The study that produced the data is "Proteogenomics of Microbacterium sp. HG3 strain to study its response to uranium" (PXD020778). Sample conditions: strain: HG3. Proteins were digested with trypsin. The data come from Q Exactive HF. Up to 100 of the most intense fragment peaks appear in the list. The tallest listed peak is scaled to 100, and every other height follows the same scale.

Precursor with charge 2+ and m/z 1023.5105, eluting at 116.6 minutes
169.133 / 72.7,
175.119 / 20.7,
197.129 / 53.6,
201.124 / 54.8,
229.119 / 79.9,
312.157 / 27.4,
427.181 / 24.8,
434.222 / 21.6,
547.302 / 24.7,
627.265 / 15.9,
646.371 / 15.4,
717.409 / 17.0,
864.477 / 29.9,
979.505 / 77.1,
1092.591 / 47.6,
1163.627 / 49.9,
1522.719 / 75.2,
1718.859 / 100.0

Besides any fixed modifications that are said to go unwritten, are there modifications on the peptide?
No, none.

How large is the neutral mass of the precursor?
2045.006 Da = 2 × (m/z − 1.00728).

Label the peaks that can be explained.
- 175.119: y1
- 434.222: y4
- 547.302: y5
- 646.371: y6
- 717.409: y7
- 864.477: y8
- 979.505: y9
- 1092.591: y10
- 1163.627: y11
- 1522.719: y14
- 1718.859: y16
- 229.119: b2
- 201.124: a2
- 169.133: int VP-CO
- 197.129: int VP
- 312.157: int PVD
- 427.181: int PVDD
- 627.265: int PVDDEA

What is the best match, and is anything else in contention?
1. EVVPVDDEALDFAVIAMGR (0.99)

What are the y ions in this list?
y1, y4, y5, y6, y7, y8, y9, y10, y11, y14 and y16.

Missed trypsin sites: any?
No, none.

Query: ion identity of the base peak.
Ion y16 is the peak at m/z 1718.859: the last 16 residues (PVDDEALDFAVIAMGR), charge 1+.

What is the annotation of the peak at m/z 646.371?
m/z 646.371 represents y6, namely the last 6 residues (VIAMGR), charge 1+.